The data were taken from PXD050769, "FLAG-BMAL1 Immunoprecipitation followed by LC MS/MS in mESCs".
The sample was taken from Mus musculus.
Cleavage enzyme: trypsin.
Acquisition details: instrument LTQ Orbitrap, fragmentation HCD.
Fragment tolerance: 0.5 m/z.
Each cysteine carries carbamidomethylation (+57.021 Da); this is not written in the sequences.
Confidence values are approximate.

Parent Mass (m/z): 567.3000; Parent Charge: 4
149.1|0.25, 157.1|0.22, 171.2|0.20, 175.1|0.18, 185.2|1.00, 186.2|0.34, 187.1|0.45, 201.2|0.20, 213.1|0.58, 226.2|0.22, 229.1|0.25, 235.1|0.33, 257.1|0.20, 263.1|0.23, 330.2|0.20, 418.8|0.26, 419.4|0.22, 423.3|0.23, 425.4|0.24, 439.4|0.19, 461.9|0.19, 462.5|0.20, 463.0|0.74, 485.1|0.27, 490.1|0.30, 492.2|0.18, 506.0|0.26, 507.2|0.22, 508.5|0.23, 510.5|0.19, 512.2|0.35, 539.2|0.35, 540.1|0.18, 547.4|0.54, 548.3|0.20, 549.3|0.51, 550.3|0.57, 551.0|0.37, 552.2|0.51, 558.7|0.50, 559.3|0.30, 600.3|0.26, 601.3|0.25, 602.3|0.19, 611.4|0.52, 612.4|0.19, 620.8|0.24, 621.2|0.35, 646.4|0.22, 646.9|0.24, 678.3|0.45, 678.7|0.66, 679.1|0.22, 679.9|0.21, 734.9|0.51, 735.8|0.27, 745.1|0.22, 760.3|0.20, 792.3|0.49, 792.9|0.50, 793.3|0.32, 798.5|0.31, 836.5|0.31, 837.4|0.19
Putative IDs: {"VLAGQTLDIN[Deamidated]M[Oxidation]AGEPKPNRPK": "70%", "VLAGQTLDINM[Oxidation]AGEPKPN[Deamidated]RPK": "20%"}
Positional isomers that this scan does not fully resolve.
Protein match: RNA-binding protein Raly (Raly, Q64012)
Residues: 79-99
Taxon: Mus musculus
Neutral mass: 2265.171 Da
Identified fragments (top candidate): a2 at 185.2, b2 at 213.1, y2-H2O at 226.2, y7 2+ at 418.8, y10 2+ at 547.4, y16 3+ at 600.3, y5 at 611.4, y5 iso1 at 612.4, y11 2+ at 621.2, y12 2+ at 678.7, y13 2+ at 734.9, y14 2+ at 792.9, b8 at 798.5, y7 at 836.5, y7 iso1 at 837.4